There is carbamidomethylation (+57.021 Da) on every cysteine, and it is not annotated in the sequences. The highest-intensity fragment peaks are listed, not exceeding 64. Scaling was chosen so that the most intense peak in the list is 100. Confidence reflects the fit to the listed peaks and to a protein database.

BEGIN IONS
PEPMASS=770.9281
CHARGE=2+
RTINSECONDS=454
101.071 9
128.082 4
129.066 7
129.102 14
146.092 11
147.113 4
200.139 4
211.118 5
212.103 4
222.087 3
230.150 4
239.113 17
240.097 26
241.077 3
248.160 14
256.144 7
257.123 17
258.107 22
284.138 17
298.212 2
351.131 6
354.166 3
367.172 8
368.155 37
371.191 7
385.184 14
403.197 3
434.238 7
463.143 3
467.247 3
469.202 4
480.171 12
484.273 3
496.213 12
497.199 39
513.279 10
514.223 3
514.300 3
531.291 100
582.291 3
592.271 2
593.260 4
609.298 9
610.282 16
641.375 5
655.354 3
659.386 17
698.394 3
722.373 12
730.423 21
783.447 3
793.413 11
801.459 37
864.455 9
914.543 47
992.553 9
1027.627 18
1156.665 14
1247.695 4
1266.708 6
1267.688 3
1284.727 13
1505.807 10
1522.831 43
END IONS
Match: QQQEILAAKPWTK
Estimated confidence: 99%
PTMs: none | Mass error: +0.5 ppm | Backbone bonds with an ion: 11 of 12 | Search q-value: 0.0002 | Observed mass: 1539.842 Da | Order not shown by the fragments: none
Fragment ions:
m/z 101.071: a1
m/z 129.102: y1-18
m/z 147.113: y1
m/z 200.139: AK internal
m/z 230.150: y2-18
m/z 239.113: b2-18
m/z 240.097: b2-17
m/z 248.160: y2
m/z 256.144: PW-28 internal
m/z 257.123: b2
m/z 258.107: QE internal
m/z 284.138: PW internal
m/z 298.212: ILA internal
m/z 367.172: b3-18
m/z 368.155: b3-17
m/z 371.191: QEI internal
m/z 385.184: b3
m/z 434.238: y3
m/z 484.273: QEIL internal
m/z 496.213: b4-18
m/z 497.199: b4-17
m/z 513.279: y4-18
m/z 514.223: b4
m/z 531.291: y4
m/z 609.298: b5-18
m/z 610.282: b5-17
m/z 641.375: y5-18
m/z 659.386: y5
m/z 730.423: y6
m/z 783.447: y7-18
m/z 793.413: b7-18
m/z 801.459: y7
m/z 864.455: b8-18
m/z 914.543: y8
m/z 992.553: b9-18
m/z 1027.627: y9
m/z 1156.665: y10
m/z 1266.708: y11-18
m/z 1284.727: y11

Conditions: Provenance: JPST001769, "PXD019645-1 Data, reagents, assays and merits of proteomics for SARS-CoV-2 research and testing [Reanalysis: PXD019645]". The protein sample was treated with trypsin for digestion. The data come from Orbitrap Fusion Lumos.